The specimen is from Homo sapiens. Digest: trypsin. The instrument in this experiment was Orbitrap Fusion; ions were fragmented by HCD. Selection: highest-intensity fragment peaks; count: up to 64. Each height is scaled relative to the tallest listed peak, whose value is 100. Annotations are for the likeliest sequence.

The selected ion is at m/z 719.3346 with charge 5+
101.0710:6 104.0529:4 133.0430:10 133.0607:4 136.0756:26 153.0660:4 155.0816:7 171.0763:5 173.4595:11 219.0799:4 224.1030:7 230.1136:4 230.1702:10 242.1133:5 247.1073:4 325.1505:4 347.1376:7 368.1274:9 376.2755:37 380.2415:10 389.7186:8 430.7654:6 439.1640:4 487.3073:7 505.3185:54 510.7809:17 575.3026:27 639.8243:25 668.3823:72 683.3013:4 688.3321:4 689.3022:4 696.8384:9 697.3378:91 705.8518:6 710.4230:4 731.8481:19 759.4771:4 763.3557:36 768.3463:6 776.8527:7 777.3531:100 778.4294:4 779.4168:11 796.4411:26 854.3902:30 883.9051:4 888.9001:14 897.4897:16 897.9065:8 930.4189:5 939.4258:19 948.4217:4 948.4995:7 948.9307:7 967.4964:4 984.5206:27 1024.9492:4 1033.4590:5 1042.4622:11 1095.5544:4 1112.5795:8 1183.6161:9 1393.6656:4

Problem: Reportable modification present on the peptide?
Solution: Yes. Modification entry: a TMT 6/10/11-plex tag on the N-terminus, a TMT 6/10/11-plex tag on K2, carbamidomethylation on C5, carbamidomethylation on C9, oxidation on M14, oxidation on M17 and a TMT 6/10/11-plex tag on K25.

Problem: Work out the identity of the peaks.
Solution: y1 376.2755; y2 505.3185; y3 668.3823; y4 796.4411; y5 897.4897; y6 984.5206; y7 1112.5795; y8 1183.6161; b3 759.4771; b3²⁺ 380.2415; b4²⁺ 430.7654; b5²⁺ 510.7809; b6²⁺ 575.3026; b7²⁺ 639.8243; b8 1393.6656; b8²⁺ 697.3378; b9²⁺ 777.3531; b11²⁺ 854.3902; b12²⁺ 897.9065; b13²⁺ 948.4217; y2-H2O 487.3073; y4-H2O 778.4294; y4-NH3 779.4168; y4-H2O²⁺ 389.7186; y6-NH3 967.4964; y7-NH3 1095.5544; b8-H2O²⁺ 688.3321; b9-H2O²⁺ 768.3463; b12-H2O²⁺ 888.9001; b13-H2O²⁺ 939.4258; int(PG) 155.0816; int(M(+15.99)A) 219.0799; int(PGS-H2O) 224.1030; int(TQ) 230.1136; int(PGS) 242.1133; int(M(+15.99)AQ) 347.1376; int(M(+15.99)GY) 368.1274; int(GYM(+15.99)A) 439.1640; imm Q 101.0710; imm M 104.0529; imm C(cam) 133.0430; imm Y 136.0756; intact tag 230.1702; b13²⁺+i 948.9307

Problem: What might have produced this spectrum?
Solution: (+229.16)-GK(+229.16)DTC(+57.02)EEDC(+57.02)PGSTM(+15.99)GYM(+15.99)AQSTQYEK(+229.16) (0.90)

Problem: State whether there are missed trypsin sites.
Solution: The enzyme failed to cut after K2, giving a count of 1.

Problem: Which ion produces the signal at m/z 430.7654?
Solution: m/z 430.7654 is b4²⁺: the first 4 residues (GKDT), charge 2+.